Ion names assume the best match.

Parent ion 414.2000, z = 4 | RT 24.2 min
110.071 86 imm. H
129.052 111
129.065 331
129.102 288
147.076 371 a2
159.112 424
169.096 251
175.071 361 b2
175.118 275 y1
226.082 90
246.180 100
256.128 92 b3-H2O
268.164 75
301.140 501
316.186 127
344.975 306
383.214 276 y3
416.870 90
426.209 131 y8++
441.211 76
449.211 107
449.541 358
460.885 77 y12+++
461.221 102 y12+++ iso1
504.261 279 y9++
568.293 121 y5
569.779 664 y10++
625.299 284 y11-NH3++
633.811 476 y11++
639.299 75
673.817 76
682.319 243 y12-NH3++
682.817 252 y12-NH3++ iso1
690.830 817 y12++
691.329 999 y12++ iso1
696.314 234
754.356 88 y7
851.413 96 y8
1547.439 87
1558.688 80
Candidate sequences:
- SSVNQMRPGEGQAHR: 99%
Molecular formula: C65H108N26O23S | Matched intensity: 62% | Species: Homo sapiens | Measured neutral mass: 1652.771 Da | Residues the ladder does not order: G9-E10, G11-Q12, A13-H14

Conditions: The sample was obtained from Homo sapiens. Ion dissociation was performed by HCD.